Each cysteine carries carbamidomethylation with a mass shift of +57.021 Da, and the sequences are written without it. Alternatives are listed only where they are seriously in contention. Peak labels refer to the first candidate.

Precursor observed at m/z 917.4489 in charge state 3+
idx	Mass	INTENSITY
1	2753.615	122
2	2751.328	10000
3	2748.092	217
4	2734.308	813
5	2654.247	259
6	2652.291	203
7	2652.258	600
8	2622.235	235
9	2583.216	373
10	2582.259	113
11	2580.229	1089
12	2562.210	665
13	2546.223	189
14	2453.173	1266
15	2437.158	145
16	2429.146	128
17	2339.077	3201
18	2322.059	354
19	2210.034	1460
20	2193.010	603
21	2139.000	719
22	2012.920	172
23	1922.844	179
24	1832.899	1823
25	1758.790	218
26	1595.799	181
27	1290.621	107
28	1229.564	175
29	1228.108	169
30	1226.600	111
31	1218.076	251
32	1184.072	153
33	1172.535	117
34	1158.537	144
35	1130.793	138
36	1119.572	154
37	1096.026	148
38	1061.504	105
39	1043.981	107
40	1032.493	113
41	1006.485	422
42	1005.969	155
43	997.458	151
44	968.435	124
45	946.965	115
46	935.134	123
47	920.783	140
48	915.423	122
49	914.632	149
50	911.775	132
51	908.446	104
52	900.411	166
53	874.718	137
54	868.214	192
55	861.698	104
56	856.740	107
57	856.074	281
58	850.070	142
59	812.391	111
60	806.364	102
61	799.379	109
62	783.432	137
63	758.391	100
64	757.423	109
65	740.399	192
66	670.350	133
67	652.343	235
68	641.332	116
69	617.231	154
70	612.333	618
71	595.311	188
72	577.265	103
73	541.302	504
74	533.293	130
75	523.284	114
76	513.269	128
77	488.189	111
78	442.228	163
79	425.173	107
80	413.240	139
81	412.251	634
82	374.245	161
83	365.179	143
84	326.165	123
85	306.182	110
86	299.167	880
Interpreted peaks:
| m/z | ion |
|---|---|
| 533.293 | y_5 |
| 670.350 | y_6 +H |
| 783.432 | y_7 +I |
| 1005.969 | y_17^2+ |
| 2139.000 | y_18 +Q |
| 2210.034 | y_19 +A |
| 2339.077 | y_20 +E |
| 1226.600 | y_21^2+ +L |
| 2580.229 | y_22 +Q |
| 1290.621 | y_22^2+ |
| 299.167 | b_3 +VAQ |
| 412.251 | b_4 +L |
| 541.302 | b_5 +E |
| 612.333 | b_6 +A |
| 740.399 | b_7 +Q |
| 900.411 | b_8 +C |
| 652.343 | y_6-H2O |
| 1832.899 | y_16-H2O |
| 997.458 | y_17-NH3^2+ |
| 1061.504 | y_18-NH3^2+ |
| 2193.010 | y_19-NH3 |
| 2322.059 | y_20-NH3 |
| 1218.076 | y_21-NH3^2+ |
| 2562.210 | y_22-H2O |
| 523.284 | b_5-H2O |
| 595.311 | b_6-NH3 |
| 1032.493 | b_18-NH3^2+ |
| 1158.537 | b_20-NH3^2+ |
| 2429.146 | b_21-NH3 |
| 911.775 | precursor-NH3^3+ |
| 442.228 | int(AQLE) |
| 488.189 | int(AQCQ) |
Best candidate: VAQLEAQCQEPCKD(-18.01)TVQIHDITGK (prob. 0.20) or VAQLEAQCQE(-18.01)PCKDTVQIHDITGK (prob. 0.10) or VAQLEAQCQEPCKDT(-18.01)VQIHDITGK (prob. 0.05)
Same sequence; the site is what is uncertain.
Precursor neutral mass: 2749.325 Da

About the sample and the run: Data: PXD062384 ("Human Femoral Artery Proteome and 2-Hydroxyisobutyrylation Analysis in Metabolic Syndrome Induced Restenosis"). Sample from Homo sapiens. Proteolysis: trypsin. Mass spectrometer: timsTOF Pro. Peaks come from MaxQuant's processed lists, in which most multiply charged fragments are given as 1+.